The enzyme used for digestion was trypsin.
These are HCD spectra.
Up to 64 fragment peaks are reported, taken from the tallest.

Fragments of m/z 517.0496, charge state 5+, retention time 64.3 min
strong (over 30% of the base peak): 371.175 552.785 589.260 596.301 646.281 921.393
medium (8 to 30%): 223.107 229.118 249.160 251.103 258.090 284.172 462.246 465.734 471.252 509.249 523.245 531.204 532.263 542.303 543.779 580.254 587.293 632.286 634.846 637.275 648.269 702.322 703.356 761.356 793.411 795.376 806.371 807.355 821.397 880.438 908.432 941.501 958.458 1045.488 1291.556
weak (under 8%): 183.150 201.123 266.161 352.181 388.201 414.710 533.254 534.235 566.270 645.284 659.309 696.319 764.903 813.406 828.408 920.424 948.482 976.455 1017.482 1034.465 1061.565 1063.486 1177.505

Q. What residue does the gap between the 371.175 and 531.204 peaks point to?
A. gap=160.029; residue=cysteine (C) with carbamidomethylation; residue mass=160.031

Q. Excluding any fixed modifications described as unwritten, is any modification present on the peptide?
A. Yes - carbamidomethylation on C1, carbamidomethylation on C4 and carbamidomethylation on C17.

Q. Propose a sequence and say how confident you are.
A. C(+57.02)PIC(+57.02)LDRFDNVSYLDRC(+57.02)LHK (99%)

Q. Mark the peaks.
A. {"int. LD-28": 201.123, "int. SY-28": 223.107, "int. LD": 229.118, "int. SY": 251.103, "b2": 258.090, "y2-18": 266.161, "y2": 284.172, "b3": 371.175, "y6^2": 414.710, "y7-18^2": 462.246, "y7^2": 471.252, "b4": 531.204, "y8-18^2": 543.779, "y8^2": 552.785, "b9-18^2": 580.254, "y9-18^2": 587.293, "b9^2": 589.260, "y9^2": 596.301, "b10-18^2": 637.275, "b10^2": 646.281, "y6": 828.408, "y7": 941.501, "b9": 1177.505, "b10": 1291.556}

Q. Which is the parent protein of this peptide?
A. E3 ubiquitin-protein ligase Topors (TOPORS, Q9NS56), residues 103 to 122.

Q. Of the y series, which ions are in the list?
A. y2, y6, y7, y8 and y9.